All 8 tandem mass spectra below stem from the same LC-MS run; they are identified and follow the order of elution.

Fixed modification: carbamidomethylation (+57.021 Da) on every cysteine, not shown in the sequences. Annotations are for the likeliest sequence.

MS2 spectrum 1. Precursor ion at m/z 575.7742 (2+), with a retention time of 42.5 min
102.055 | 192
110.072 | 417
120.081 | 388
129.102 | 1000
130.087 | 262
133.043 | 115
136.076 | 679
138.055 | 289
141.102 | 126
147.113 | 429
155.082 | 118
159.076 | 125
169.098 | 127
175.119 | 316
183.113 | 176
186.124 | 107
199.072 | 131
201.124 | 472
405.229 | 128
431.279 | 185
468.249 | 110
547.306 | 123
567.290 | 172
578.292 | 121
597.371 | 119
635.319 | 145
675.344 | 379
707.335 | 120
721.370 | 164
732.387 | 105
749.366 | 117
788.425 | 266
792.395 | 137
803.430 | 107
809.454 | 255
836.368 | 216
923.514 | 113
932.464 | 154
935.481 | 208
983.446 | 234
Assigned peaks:
147.113	y1 +K
732.387	y6
803.430	y7 +A
932.464	y8 +E
129.102	y1-H2O
130.087	y1-NH3
155.082	b2-CH4SO
102.055	imm. E
Peptide: AM(ox)EALNQTEK [0.90]
Precursor mass error: +0.2 ppm
Cleavages seen: 4 of 9
Observed mass: 1149.534 Da
Order not shown by the fragments: A1-M2, L5-E9

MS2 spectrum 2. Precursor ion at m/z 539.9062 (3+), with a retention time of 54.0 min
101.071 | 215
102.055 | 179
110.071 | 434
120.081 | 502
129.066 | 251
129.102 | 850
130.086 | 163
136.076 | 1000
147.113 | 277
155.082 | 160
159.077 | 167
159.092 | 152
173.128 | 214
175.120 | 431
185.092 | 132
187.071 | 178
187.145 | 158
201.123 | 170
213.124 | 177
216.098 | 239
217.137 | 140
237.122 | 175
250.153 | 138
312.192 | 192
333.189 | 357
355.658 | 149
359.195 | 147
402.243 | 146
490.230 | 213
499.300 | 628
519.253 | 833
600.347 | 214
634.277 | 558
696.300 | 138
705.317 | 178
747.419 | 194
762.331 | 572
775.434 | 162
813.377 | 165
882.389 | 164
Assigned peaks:
175.120	y1 +R
333.189	y3 +TG
519.253	y5 +GE
634.277	y6 +D
705.317	y7 +A
762.331	y8 +G
155.082	b2 +GP
101.071	int(GA-CO)
129.066	int(GA)
159.077	int(TG)
187.071	int(AD)
102.055	imm. E
110.071	imm. H
136.076	imm. Y
159.092	imm. W
Peptide: GPHWNYTGADGETGR [0.99]
Precursor mass error: -0.0 ppm
Cleavages seen: 7 of 14
Observed mass: 1616.697 Da
Order not shown by the fragments: G1-P2, H3-T7, G11-E12, T13-G14
Likely interfering peptide: NTTAGDKNAFTPGGLR [z=3] - b2 216.098, y4 402.243, y5 499.300, y6 600.347, y7 747.419

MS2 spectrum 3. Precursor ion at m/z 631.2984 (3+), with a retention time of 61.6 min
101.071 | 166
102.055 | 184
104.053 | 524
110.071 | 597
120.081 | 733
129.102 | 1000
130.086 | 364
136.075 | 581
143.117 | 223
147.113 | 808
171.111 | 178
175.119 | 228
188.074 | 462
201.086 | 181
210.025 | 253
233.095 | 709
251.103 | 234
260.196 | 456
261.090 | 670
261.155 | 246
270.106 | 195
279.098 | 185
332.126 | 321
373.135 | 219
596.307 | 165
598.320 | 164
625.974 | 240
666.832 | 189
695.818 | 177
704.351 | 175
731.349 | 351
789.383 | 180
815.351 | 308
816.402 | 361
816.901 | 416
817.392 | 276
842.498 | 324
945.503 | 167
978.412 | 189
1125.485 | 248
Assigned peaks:
147.113	y1 +K
260.196	y2 +I
666.832	y11 2+
731.349	y12 2+ +E
816.402	y14 2+ +AV
261.090	b2 +ME
332.126	b3 +A
129.102	y1-H2O
130.086	y1-NH3
233.095	a2
102.055	imm. E
104.053	imm. M
816.901	y14 2+ 13C
Peptide: MEAVETMNERPNTEIK [0.90]
Precursor mass error: -4.3 ppm
Cleavages seen: 6 of 15
Observed mass: 1890.873 Da
Order not shown by the fragments: M1-E2, T6-E14

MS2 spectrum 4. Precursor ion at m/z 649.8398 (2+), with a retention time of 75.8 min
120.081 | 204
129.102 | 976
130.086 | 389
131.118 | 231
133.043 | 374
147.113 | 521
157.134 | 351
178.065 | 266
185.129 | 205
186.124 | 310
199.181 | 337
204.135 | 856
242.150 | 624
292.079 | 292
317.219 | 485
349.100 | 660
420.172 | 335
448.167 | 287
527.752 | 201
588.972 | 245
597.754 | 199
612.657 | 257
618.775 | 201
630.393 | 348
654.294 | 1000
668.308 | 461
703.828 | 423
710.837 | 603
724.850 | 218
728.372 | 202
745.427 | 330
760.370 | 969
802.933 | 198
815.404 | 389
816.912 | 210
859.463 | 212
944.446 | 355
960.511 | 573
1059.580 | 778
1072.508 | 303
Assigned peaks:
728.372	y6
815.404	y7 +S
944.446	y8 +E
1072.508	y9 +Q
527.752	y9-H2O 2+
199.181	a2
Peptide: ILQESGYIYGR [0.90]
Precursor mass error: -1.2 ppm
Cleavages seen: 4 of 10
Observed mass: 1297.665 Da
Order not shown by the fragments: G6-R11

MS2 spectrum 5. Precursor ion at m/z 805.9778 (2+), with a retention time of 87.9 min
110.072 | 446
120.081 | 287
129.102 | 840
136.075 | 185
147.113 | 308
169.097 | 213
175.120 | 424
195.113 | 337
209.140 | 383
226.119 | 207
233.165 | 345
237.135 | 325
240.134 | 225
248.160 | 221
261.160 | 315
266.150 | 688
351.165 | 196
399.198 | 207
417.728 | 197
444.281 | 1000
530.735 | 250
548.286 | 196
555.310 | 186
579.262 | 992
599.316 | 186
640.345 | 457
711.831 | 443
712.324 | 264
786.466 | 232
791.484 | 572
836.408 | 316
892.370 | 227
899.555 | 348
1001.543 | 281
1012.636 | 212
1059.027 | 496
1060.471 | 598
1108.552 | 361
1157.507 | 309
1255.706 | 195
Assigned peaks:
147.113	y1 +K
444.281	y4 +PSL
786.466	y7 +TLQ
899.555	y8 +I
1012.636	y9 +I
1255.706	y11 +NE
599.316	b5
129.102	y1-H2O
555.310	y5-NH3
226.119	b2-NH3
Peptide: KNINEIITLQPSLK [0.90]
Precursor mass error: +0.5 ppm
Cleavages seen: 6 of 13
Observed mass: 1609.941 Da
Order not shown by the fragments: K1-I3, N4-E5, T8-Q10, P11-L13

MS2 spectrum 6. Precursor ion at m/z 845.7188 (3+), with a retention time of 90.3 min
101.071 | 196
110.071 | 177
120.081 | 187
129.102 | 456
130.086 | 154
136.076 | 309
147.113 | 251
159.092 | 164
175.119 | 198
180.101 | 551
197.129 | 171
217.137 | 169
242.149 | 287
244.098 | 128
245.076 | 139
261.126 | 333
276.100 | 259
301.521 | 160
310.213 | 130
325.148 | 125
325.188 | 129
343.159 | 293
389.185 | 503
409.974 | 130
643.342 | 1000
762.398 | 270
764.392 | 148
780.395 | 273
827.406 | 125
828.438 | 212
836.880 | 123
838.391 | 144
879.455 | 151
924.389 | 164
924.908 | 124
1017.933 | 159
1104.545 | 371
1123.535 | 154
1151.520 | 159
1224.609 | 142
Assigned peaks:
147.113	y1 +K
643.342	y6
780.395	y7 +H
879.455	y8 +V
1123.535	y10 +DE
924.389	y16 2+
261.126	b2 +IM(ox)
389.185	b3 +Q
129.102	y1-H2O
130.086	y1-NH3
762.398	y7-H2O
197.129	b2-CH4SO
325.188	b3-CH4SO
242.149	int(QL)
245.076	int(DE)
276.100	int(M(ox)Q)
325.148	int(ENV-H2O)
343.159	int(ENV)
101.071	imm. Q
110.071	imm. H
136.076	imm. Y
159.092	imm. W
Peptide: IM(ox)QLWSYDEETDEVHPGENVK [0.90]
Precursor mass error: +2.9 ppm
Cleavages seen: 8 of 20
Observed mass: 2534.135 Da
Order not shown by the fragments: I1-M2, L4-W5, S6-T11, D12-E13, P16-V20

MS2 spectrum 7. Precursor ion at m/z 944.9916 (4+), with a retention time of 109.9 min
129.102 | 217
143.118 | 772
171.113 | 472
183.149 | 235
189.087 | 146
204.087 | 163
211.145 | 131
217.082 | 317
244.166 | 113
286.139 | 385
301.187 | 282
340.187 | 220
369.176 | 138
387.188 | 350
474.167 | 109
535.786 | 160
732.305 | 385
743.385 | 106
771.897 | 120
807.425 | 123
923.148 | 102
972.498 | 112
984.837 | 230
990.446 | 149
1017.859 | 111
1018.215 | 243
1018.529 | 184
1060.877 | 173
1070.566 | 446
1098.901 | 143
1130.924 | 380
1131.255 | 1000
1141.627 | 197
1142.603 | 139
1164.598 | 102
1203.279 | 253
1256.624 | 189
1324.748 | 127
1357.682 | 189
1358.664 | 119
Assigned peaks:
244.166	y2 +PK
301.187	y3 +G
1070.566	y10
535.786	y10 2+
1256.624	y12 +DA
1357.682	y13 +T
743.385	y14 2+ +K
771.897	y15 2+ +G
807.425	y16 2+ +A
972.498	y19 2+ +TTQ
984.837	y28 3+
1017.859	y29 3+ +V
1060.877	y30 3+ +E
1130.924	y32 3+ +PI
1164.598	y33 3+ +T
171.113	b2 +GL
286.139	b3 +D
387.188	b4 +T
1018.529	b19 2+
129.102	y1-H2O
369.176	b4-H2O
143.118	a2
183.149	int(PI-CO)
189.087	int(DT-CO)
211.145	int(PI)
217.082	int(DT)
340.187	int(PIE)
1131.255	y32 3+ 13C
Peptide: GLDTPIEVGEVRPIEIDTTQAGKTDAPCQVTAIGPK [0.90]
Precursor mass error: +1.9 ppm
Cleavages seen: 16 of 35
Observed mass: 3775.937 Da
Order not shown by the fragments: G1-L2, P5-I6, G9-D17, D25-A26, P27-I33, P35-K36

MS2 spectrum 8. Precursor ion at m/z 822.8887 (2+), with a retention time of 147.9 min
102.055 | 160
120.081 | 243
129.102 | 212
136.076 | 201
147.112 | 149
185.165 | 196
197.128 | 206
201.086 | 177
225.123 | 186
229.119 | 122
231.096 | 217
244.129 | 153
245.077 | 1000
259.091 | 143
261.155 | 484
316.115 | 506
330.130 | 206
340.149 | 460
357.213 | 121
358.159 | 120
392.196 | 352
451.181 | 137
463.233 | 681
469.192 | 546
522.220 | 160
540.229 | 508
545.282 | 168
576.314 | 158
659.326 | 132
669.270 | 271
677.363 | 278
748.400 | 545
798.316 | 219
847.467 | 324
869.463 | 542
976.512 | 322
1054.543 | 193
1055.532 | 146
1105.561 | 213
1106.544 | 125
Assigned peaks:
147.112	y1 +K
261.155	y2 +N
392.196	y3 +M
463.233	y4 +A
576.314	y5 +I
677.363	y6 +T
748.400	y7 +A
847.467	y8 +V
976.512	y9 +E
1105.561	y10 +E
225.123	b2 +(pyro)-QI
340.149	b3 +D
469.192	b4 +E
540.229	b5 +A
669.270	b6 +E
798.316	b7 +E
129.102	y1-H2O
244.129	y2-NH3
451.181	b4-H2O
522.220	b5-H2O
197.128	a2
201.086	int(EA)
229.119	int(ID)
231.096	int(EE-CO)
245.077	int(DE)
259.091	int(EE)
316.115	int(DEA)
330.130	int(EAE)
357.213	int(ATIA)
358.159	int(IDE)
102.055	imm. E
Peptide: (pyro)-QIDEAEEVATIAMNK [0.99]
Precursor mass error: -5.1 ppm
Cleavages seen: 13 of 14
Observed mass: 1643.763 Da
Order not shown by the fragments: Q1-I2

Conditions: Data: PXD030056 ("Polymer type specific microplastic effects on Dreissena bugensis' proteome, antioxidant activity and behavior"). Sample source (organism): Dreissena rostriformis bugensis. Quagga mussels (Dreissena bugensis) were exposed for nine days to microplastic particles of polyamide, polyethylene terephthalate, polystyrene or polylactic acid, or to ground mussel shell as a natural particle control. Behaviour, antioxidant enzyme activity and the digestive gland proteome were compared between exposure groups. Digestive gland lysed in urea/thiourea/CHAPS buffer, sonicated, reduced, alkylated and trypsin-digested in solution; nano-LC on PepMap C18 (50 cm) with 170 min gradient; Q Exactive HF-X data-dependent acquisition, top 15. Experimental condition: material: digestive gland. Proteins were cut into peptides with trypsin. Run on Q Exactive HF-X.